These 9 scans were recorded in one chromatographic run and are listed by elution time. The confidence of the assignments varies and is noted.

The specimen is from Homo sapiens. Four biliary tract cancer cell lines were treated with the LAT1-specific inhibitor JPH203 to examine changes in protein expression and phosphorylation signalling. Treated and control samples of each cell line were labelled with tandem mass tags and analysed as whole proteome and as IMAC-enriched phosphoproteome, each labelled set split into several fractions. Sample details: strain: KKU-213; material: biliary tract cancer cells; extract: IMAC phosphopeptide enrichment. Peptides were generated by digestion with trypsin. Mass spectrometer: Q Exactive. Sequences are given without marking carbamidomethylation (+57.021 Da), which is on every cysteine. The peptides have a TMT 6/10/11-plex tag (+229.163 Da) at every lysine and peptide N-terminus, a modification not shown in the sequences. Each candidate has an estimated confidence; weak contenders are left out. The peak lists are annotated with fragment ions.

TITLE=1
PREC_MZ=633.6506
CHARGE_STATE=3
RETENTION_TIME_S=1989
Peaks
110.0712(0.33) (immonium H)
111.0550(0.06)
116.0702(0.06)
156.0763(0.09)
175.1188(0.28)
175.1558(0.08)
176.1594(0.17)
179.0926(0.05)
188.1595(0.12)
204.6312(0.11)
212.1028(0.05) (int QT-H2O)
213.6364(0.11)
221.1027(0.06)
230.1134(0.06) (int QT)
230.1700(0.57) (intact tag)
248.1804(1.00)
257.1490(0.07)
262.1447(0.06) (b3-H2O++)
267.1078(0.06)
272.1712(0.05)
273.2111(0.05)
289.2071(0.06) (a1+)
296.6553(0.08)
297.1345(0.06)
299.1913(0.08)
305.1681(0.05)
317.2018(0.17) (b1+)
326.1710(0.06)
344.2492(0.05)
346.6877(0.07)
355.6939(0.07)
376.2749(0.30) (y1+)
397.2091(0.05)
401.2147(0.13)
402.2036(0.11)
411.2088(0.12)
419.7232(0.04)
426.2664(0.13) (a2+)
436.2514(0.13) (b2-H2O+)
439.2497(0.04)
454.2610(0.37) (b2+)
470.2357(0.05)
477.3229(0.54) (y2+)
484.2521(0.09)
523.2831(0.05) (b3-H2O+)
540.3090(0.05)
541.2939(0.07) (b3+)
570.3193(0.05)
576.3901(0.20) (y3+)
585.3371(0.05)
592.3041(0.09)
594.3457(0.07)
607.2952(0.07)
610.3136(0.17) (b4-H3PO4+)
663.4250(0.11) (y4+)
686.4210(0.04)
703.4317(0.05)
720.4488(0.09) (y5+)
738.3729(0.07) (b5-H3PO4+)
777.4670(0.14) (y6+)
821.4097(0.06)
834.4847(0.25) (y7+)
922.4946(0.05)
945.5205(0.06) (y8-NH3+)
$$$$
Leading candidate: SHSS[+79.9663]QTQGGGSVTK (65%); or SHS[+79.9663]SQTQGGGSVTK (20%); or SHSSQT[+79.9663]QGGGSVTK (15%)

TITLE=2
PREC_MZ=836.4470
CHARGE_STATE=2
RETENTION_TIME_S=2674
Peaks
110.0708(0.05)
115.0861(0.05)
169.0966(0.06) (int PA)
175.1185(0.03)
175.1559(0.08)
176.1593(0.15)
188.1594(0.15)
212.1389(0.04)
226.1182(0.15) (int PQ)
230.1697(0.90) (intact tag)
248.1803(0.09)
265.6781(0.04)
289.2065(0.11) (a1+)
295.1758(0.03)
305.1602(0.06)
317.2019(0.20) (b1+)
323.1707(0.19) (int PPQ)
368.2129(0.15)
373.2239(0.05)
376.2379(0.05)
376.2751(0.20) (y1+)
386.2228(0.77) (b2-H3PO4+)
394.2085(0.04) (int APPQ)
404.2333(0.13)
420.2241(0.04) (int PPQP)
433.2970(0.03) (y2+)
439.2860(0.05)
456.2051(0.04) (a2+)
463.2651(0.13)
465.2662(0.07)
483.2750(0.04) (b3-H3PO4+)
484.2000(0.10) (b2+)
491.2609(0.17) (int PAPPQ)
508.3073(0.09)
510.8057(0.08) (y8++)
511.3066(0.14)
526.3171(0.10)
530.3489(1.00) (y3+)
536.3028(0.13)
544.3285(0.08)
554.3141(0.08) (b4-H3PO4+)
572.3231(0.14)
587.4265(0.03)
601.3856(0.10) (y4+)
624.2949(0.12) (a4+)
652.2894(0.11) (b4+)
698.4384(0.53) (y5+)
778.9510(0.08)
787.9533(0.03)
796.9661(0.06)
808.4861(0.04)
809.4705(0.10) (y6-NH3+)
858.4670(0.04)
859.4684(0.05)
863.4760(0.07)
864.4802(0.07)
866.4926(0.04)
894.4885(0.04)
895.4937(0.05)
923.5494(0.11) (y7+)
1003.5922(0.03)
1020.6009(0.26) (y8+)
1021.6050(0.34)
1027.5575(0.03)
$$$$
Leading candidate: SS[+79.9663]PAPPQPAPGK (99%)

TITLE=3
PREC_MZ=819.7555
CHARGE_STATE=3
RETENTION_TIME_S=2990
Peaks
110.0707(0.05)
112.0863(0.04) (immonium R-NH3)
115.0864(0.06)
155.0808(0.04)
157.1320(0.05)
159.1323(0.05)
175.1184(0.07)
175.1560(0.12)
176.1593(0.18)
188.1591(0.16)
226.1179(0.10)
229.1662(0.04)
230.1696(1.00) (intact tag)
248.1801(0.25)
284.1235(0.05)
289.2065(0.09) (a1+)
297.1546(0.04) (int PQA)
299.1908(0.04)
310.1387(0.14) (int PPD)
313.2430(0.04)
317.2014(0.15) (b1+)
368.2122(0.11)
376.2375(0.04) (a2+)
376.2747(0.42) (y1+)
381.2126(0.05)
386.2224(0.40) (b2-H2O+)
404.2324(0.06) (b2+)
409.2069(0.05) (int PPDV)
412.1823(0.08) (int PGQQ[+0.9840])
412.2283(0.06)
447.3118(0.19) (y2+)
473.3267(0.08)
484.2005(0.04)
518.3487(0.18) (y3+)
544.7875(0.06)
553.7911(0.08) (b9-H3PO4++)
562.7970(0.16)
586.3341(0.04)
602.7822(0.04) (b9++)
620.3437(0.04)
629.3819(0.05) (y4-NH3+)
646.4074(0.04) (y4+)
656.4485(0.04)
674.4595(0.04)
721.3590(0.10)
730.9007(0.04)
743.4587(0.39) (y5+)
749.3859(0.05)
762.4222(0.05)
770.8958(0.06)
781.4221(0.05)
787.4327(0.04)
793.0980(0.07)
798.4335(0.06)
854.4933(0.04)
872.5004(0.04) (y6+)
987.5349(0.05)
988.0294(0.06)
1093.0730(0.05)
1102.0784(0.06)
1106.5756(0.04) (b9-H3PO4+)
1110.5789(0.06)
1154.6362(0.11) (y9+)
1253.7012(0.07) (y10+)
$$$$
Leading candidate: SSPS[+79.9663]ARPPDVPGQQ[+0.9840]PQAAK (75%); or SSPS[+79.9663]ARPPDVPGQ[+0.9840]QPQAAK (10%)

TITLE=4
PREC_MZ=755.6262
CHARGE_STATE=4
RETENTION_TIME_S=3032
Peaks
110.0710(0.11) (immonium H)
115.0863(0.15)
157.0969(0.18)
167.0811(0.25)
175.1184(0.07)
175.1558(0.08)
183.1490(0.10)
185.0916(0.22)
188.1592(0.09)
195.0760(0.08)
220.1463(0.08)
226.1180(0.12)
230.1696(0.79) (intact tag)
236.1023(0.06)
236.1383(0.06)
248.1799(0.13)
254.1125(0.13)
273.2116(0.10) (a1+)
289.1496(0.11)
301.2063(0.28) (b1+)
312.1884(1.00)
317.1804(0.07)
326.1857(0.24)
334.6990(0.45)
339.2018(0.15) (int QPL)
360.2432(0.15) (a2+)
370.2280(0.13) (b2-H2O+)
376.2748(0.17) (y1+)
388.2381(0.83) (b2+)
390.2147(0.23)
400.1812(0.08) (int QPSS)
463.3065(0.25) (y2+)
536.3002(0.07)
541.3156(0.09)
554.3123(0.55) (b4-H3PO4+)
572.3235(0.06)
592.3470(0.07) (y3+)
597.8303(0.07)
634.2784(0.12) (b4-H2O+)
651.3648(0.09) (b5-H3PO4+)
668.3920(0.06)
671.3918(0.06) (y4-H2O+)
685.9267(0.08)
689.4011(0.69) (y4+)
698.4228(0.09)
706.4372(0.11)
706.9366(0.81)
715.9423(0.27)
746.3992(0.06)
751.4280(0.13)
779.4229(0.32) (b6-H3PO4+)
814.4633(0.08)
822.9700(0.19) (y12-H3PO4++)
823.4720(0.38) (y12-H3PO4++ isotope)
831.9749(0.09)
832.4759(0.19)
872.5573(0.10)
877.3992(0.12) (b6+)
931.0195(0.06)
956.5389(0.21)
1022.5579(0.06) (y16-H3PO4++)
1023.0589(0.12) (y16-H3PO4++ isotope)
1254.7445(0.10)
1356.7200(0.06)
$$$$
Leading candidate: ASPS[+79.9663]PQPSSQPLQIHRQT[+79.9663]PESK with an M+1 precursor (65%); or ASPS[+79.9663]PQPSS[+79.9663]QPLQIHRQTPESK with an M+1 precursor (10%); or ASPS[+79.9663]PQPS[+79.9663]SQPLQIHRQTPESK with an M+1 precursor (5%)

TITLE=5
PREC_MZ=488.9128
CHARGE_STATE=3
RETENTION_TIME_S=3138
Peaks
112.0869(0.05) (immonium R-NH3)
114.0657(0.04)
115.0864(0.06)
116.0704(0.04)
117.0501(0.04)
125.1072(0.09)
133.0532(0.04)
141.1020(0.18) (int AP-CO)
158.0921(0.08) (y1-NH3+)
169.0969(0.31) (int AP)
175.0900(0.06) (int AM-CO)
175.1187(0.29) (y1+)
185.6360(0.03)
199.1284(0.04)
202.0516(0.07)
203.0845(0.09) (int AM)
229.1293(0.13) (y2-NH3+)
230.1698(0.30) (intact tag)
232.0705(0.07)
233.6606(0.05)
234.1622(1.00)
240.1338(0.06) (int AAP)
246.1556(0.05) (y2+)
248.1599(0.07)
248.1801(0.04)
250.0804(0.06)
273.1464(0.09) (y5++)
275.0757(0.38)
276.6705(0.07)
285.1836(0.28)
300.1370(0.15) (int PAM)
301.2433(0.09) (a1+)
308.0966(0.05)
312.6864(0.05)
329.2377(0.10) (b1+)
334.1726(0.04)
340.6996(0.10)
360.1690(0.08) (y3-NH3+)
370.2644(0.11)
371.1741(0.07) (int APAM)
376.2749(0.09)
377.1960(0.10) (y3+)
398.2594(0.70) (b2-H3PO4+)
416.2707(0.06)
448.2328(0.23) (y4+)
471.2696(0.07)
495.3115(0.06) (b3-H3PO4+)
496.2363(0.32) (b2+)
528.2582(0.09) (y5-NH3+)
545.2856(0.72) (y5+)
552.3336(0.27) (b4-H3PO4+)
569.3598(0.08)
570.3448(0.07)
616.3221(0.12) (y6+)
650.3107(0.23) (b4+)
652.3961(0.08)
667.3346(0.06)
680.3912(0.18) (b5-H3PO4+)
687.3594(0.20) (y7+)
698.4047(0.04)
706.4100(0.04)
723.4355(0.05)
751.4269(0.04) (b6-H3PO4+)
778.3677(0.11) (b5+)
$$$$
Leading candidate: VS[+79.9663]PGQAAPAMAR (99%)

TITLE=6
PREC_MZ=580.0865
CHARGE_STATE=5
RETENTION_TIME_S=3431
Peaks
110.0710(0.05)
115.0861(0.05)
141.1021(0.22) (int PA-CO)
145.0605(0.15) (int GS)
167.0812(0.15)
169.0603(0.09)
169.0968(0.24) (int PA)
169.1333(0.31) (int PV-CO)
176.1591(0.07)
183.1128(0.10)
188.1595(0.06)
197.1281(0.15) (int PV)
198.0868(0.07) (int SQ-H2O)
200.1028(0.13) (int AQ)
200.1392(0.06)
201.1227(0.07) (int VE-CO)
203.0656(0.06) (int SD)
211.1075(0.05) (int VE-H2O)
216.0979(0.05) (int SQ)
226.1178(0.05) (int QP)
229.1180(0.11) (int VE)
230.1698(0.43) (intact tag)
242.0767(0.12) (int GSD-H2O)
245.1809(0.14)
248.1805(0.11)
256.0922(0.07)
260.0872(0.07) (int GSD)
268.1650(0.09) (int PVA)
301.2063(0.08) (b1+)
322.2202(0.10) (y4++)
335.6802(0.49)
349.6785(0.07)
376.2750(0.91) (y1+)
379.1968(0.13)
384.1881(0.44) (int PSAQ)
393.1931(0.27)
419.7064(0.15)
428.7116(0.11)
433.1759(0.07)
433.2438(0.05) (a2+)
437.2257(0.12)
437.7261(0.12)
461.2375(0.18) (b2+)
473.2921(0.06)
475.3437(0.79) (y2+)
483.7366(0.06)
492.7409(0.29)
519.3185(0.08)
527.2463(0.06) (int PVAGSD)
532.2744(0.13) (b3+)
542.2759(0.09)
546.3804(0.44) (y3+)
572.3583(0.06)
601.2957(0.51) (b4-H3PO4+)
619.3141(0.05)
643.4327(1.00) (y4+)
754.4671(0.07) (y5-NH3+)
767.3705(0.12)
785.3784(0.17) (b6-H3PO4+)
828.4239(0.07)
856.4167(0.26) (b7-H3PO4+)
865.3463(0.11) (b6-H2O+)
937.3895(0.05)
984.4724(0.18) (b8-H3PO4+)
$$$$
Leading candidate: ACAS[+79.9663]PSAQVEGSPVAGSDGSQPAVK with an M+1 precursor (90%)

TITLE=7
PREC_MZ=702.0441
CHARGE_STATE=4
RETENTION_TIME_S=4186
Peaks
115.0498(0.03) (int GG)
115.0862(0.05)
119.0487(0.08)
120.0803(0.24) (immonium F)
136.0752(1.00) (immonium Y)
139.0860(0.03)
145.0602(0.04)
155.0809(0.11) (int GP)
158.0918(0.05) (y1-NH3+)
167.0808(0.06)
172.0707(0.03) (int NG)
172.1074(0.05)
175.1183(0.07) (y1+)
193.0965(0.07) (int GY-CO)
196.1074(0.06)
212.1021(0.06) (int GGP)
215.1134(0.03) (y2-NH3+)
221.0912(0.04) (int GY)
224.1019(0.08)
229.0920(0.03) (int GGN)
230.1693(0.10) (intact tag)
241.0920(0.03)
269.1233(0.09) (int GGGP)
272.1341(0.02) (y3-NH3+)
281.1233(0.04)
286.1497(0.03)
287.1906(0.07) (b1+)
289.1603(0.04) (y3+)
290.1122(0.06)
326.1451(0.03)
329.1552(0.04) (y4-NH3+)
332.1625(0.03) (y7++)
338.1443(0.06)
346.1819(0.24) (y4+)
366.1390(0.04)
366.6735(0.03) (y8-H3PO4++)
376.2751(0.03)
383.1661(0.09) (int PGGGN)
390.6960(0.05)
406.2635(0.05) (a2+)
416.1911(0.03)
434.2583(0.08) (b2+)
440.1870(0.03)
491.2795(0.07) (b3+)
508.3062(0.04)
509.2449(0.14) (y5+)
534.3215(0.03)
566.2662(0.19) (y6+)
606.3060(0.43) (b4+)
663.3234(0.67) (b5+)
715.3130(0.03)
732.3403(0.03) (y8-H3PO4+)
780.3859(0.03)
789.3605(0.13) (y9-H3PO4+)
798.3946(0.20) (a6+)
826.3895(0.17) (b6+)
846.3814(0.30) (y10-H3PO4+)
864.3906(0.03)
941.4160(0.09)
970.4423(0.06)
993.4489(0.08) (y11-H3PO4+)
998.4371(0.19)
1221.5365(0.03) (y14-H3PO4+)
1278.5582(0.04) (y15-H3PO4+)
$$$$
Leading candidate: GFGDGYNGYGGGPGGGNFGGS[+79.9663]PGYGGGR with an M+1 precursor (99%)

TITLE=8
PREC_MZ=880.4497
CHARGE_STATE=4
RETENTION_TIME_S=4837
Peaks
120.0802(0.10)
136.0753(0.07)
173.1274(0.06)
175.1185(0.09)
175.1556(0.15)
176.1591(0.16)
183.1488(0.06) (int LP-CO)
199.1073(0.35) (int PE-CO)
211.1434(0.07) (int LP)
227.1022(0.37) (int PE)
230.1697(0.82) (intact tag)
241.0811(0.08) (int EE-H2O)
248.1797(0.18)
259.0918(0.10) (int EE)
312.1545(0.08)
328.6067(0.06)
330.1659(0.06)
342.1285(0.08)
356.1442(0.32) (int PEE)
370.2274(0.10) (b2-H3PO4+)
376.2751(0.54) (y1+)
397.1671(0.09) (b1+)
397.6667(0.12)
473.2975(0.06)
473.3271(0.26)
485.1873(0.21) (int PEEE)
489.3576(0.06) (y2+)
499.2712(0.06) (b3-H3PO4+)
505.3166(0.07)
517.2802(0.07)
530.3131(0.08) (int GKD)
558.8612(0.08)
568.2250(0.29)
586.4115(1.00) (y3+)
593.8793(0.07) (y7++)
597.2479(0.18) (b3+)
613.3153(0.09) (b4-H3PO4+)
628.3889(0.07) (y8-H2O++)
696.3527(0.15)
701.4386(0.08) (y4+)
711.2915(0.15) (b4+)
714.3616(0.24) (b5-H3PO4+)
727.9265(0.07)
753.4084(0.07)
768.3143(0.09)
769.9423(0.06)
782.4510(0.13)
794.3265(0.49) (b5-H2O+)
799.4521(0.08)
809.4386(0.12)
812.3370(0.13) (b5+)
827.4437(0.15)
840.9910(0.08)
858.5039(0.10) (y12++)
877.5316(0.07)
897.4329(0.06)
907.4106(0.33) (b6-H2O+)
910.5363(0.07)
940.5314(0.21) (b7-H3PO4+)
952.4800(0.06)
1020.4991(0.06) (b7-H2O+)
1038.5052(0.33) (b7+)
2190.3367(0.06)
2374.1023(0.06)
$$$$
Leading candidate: S[+79.9663]AENTILPEEET[+79.9663]VVQNTSAGKDPLK with an M+1 precursor (70%); or S[+79.9663]AENTILPEEETVVQNTS[+79.9663]AGKDPLK with an M+1 precursor (20%)

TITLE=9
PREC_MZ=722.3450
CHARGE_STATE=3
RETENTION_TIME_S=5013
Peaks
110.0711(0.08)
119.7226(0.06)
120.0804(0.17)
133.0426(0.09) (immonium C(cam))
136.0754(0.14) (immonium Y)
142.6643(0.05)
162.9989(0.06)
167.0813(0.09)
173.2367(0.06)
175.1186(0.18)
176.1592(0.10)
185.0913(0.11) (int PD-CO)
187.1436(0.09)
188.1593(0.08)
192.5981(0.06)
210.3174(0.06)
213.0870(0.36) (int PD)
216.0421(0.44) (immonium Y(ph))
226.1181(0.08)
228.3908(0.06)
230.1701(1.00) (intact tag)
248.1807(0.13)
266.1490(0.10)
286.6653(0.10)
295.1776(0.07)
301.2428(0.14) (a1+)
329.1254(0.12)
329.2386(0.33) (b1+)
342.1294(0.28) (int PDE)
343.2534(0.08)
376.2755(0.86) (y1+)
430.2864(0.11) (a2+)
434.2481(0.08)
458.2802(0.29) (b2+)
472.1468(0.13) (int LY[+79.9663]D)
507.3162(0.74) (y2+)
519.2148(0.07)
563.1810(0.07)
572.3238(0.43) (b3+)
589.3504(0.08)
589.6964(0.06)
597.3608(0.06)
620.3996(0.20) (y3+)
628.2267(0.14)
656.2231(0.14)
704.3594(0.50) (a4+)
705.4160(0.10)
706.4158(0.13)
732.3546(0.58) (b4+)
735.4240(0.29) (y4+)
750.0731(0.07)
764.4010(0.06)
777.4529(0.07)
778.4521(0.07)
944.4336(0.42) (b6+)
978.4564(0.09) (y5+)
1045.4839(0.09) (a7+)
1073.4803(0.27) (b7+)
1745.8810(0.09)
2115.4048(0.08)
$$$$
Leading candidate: VENCPDELY[+79.9663]DIMK with an M+1 precursor (99%)